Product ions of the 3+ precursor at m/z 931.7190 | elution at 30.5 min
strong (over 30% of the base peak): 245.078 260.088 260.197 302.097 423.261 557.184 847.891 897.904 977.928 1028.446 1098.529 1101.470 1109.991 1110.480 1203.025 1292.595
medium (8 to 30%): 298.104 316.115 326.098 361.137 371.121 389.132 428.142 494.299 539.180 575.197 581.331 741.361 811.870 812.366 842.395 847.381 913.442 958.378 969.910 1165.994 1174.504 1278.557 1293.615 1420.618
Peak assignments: y2 at 260.197; y3 at 423.261; y4 at 494.299; y5 at 581.331; y6 at 741.361; y8 at 913.442; y10 at 1098.529; y11 at 1292.595; y14^2+ at 811.870; y15^2+ at 847.381; y16^2+ at 897.904; y17^2+ at 977.928; y18^2+ at 1028.446; y19^2+ at 1109.991; y20^2+ at 1174.504; y21^2+ at 1203.025; b3 at 260.088; b4 at 389.132; b6 at 575.197; y19-17^2+ at 1101.470; y20-17^2+ at 1165.994; b4-18 at 371.121; b5-18 at 428.142; b6-18 at 557.184; a4 at 361.137; int DE at 245.078; int EGE-18 at 298.104; int GDE at 302.097; int EGE at 316.115; y14^2+ isotope at 812.366
Candidates, best first:
- SGDEGEYTC(+57.02)TASNEH(+57.02)GQATC(+57.02)SAYLK | medium

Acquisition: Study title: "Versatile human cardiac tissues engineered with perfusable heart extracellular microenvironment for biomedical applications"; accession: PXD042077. The sample material stems from Sus scrofa domesticus. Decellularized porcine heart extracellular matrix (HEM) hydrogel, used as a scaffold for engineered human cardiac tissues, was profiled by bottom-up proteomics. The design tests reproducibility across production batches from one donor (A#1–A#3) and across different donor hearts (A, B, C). Conditions of this sample: material: decellularized heart extracellular matrix hydrogel. The proteins underwent trypsin digestion. Fragmentation: HCD; instrument: Q Exactive HF.